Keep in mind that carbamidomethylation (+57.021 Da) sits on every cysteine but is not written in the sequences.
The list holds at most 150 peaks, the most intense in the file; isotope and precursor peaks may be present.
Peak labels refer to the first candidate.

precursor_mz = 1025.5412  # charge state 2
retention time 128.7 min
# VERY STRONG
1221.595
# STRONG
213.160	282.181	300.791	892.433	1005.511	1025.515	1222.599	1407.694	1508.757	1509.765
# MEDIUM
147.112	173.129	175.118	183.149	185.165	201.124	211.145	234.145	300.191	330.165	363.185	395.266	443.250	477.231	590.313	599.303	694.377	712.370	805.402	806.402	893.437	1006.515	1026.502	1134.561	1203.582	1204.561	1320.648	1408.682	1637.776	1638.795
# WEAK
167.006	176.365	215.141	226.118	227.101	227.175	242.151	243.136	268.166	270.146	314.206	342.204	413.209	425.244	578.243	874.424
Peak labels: 147.112: y1; 234.145: y2; 363.185: y3; 477.231: y4; 590.313: y5; 805.402: y7; 892.433: y8; 1005.511: y9; 1134.561: y10; 1221.595: y11; 1320.648: y12; 1407.694: y13; 1508.757: y14; 1637.776: y15; 213.160: b2; 300.191: b3; 874.424: y8-H2O; 1203.582: y11-H2O; 1204.561: y11-NH3; 282.181: b3-H2O; 395.266: b4-H2O; 185.165: a2; 173.129: internal LS-CO; 201.124: internal LS; 242.151: internal QL; 243.136: internal LE; 314.206: internal LSL; 330.165: internal SLE; 443.250: internal LSLE; 806.402: y7 iso1; 893.437: y8 iso1; 1006.515: y9 iso1; 1222.599: y11 iso1; 1509.765: y14 iso1
Shortlist: {"VLSLETSVSELSSQLNESK": "90%"}
Mods: none | Calculated monoisotopic mass: 2049.0477 Da | Error: +9.8 ppm | Explained intensity: 74% | Bond coverage: 16 of 18 | Protein match: Early endosome antigen 1 (Eea1, A0A8I6AIN6) | Position in protein: 763-781

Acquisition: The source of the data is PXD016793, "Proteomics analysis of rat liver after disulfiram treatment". organism=Rattus norvegicus. Protein digestion was performed with trypsin. The measurements used Q Exactive as the mass spectrometer and HCD for fragmentation.